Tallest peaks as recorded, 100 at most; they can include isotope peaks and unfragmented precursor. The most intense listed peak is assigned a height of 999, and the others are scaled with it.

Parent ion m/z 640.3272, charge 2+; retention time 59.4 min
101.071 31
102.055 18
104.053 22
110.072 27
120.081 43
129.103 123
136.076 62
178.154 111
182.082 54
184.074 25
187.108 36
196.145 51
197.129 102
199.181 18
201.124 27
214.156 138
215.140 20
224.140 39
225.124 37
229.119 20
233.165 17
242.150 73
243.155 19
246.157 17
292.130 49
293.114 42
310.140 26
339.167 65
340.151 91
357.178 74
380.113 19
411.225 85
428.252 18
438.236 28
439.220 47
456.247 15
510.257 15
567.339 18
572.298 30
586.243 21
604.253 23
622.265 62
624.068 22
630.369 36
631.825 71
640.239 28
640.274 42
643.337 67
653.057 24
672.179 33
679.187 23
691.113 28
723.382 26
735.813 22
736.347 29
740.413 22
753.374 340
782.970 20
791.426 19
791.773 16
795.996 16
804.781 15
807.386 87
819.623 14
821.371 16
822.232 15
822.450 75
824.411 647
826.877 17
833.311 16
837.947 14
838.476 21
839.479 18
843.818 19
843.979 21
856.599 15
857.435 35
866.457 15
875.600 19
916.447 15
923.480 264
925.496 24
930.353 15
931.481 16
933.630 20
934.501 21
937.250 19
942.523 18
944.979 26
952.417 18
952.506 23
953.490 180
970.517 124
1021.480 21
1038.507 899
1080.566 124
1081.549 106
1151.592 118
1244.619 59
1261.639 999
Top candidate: QLDVAGRVMQY
Certainty: 99%
Next best: none found
Elemental formula: C55H90N16O17S | Matched intensity: 59% | Bonds covered: 8 of 10 | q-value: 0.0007 | From protein: Phosphofurin acidic cluster sorting protein 1 (PACS1, Q6VY07) | Observed mass: 1278.640 Da | Residues whose order the peaks leave open: G6-R7, V8-M9
Fragment matches:
y1 182.082
y2 310.140
y6 753.374
y7 824.411
y8 923.480
y9 1038.507
y10 1151.592
b2 242.150
b3 357.178
b4 456.247
b7 740.413
b9 970.517
y2-H2O 292.130
y2-NH3 293.114
y6-NH3 736.347
y7-NH3 807.386
y9-NH3 1021.480
b2-H2O 224.140
b2-NH3 225.124
b3-H2O 339.167
b3-NH3 340.151
b4-H2O 438.236
b4-NH3 439.220
b5-NH3 510.257
b7-NH3 723.382
b8-NH3 822.450
b9-H2O 952.506
b9-NH3 953.490
b10-H2O 1080.566
b10-NH3 1081.549
a1 101.071
a2 214.156
a4 428.252
a9 942.523
LD-CO internal 201.124
LD internal 229.119
imm M 104.053
imm Y 136.076
b2 isotope 243.155

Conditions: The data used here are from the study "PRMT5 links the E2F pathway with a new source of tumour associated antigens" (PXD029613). Material from Homo sapiens was analysed. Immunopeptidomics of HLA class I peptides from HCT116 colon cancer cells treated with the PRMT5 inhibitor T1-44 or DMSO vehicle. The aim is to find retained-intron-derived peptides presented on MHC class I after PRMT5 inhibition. Conditions of this sample: strain: HCT116; material: colon cancer cells. Data were acquired on peptides that had not been treated with a protease. Instrument of acquisition: Orbitrap Fusion Lumos.